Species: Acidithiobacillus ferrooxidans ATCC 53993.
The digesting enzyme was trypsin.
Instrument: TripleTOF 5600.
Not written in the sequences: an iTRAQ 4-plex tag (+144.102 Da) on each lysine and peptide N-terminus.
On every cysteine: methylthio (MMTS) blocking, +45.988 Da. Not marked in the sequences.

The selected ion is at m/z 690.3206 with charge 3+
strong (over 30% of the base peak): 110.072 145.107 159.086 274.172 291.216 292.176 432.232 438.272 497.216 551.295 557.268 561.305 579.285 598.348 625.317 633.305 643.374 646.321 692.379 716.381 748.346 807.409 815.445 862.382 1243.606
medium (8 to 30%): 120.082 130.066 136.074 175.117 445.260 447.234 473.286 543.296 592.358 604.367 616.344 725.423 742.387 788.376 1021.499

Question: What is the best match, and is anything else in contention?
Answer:
1) FASELDVDWNDWSNAR (99%)

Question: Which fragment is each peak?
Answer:
175.117	y1
447.234	y4
633.305	y5
748.346	y6
862.382	y7
292.176	b1
579.285	b4
692.379	b5
807.409	b6
1021.499	b8
432.232	b3-H2O
551.295	a4
120.082	imm. F

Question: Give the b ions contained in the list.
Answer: b1, b4, b5, b6 and b8.

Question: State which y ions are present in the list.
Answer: y1, y4, y5, y6 and y7.

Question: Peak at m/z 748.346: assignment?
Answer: It is y6 at m/z 748.346: the last 6 residues (DWSNAR), charge 1+.

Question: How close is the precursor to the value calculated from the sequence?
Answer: Using the theoretical m/z of 690.3209, one obtains an error of -0.4 ppm.